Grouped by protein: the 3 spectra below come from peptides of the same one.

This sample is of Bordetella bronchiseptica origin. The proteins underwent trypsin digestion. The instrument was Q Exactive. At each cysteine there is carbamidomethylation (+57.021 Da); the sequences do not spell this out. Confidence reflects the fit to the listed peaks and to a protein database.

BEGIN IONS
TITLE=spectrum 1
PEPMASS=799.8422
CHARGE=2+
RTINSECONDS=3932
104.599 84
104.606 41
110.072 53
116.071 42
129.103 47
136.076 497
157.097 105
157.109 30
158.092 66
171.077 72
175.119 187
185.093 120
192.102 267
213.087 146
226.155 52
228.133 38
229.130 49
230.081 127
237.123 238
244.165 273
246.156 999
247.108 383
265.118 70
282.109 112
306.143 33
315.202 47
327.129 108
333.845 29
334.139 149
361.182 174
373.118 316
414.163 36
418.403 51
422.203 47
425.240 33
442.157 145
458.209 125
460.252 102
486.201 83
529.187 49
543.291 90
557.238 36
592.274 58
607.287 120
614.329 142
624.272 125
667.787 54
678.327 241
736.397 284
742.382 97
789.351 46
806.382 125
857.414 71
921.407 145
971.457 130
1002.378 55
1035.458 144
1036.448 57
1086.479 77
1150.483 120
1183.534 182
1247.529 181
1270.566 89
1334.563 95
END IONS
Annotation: 175.119 y1, 246.156 y2, 361.182 y3, 460.252 y4, 607.287 y5, 678.327 y6, 806.382 y7, 921.407 y8, 1035.458 y9, 1150.483 y10, 1247.529 y11, 624.272 y11^2+, 1334.563 y12, 667.787 y12^2+, 265.118 b2, 157.109 y1-18, 158.092 y1-17, 229.130 y2-17, 543.291 y5-64, 614.329 y6-64, 742.382 y7-64, 789.351 y7-17, 857.414 y8-64, 971.457 y9-64, 1086.479 y10-64, 1183.534 y11-64, 592.274 y11-64^2+, 1270.566 y12-64, 247.108 b2-18, 334.139 b3-18, 237.123 a2, 157.097 int SP-28, 185.093 int SP, 213.087 int PD, 327.129 int PDN, 414.163 int SPDN, 442.157 int PDND, 136.076 imm(Y)
Rank 1: YTSPDNDQAM[Oxidation]VDAR
Probability: 0.99

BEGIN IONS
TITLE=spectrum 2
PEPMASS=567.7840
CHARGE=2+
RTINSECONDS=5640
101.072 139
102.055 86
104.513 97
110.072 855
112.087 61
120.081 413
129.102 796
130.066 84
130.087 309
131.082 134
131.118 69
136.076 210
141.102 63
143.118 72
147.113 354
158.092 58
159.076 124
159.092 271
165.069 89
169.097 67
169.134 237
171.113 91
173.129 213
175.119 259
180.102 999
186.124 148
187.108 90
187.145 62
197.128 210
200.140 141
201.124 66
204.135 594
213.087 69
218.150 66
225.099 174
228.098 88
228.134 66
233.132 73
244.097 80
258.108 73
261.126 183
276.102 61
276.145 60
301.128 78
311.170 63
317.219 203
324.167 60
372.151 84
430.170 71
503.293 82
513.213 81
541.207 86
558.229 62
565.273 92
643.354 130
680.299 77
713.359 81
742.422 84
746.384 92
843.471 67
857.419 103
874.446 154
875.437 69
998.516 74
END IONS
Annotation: 147.113 y1, 204.135 y2, 317.219 y3, 746.384 y6, 874.446 y7, 261.126 b2, 129.102 y1-18, 130.087 y1-17, 186.124 y2-18, 187.108 y2-17, 857.419 y7-17, 197.128 b2-64, 233.132 a2, 372.151 int QEN, 430.170 int ENW, 558.229 int QENW, 101.072 imm(Q), 102.055 imm(E), 159.092 imm(W)
Rank 1: LM[Oxidation]QENWIGK
Probability: 0.99

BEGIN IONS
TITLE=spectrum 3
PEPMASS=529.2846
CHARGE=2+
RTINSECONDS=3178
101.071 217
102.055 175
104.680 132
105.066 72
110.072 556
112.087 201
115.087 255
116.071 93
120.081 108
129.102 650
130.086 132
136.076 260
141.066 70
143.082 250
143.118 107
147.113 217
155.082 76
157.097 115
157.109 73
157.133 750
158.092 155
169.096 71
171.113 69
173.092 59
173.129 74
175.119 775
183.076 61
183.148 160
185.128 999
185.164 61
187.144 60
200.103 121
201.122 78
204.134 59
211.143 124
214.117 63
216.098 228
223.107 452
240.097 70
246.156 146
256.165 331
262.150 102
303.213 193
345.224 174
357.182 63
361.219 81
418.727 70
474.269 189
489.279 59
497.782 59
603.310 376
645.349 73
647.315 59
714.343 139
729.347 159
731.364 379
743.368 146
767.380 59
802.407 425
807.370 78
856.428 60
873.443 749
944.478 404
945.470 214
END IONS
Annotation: 175.119 y1, 246.156 y2, 345.224 y3, 474.269 y4, 603.310 y5, 731.364 y6, 802.407 y7, 873.443 y8, 944.478 y9, 185.128 b2, 256.165 b3, 157.109 y1-18, 158.092 y1-17, 714.343 y6-17, 357.182 y6-18^2+, 157.133 a2, 115.087 int AA-28, 143.082 int AA, 143.118 int VA-28, 171.113 int VA, 200.103 int AQ, 214.117 int AAA, 101.071 imm(Q), 102.055 imm(E), 112.087 imm(R-17)
Rank 1: IAAAQEEVAR
Probability: 0.99

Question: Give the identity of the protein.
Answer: Leucine--tRNA ligase (leuS, Q7WH33).

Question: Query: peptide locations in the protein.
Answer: LMQENWIGK (225-233), YTSPDNDQAMVDAR (523-536), IAAAQEEVAR (854-863).

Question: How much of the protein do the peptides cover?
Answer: Coverage by residue: 33 of 885 (4%).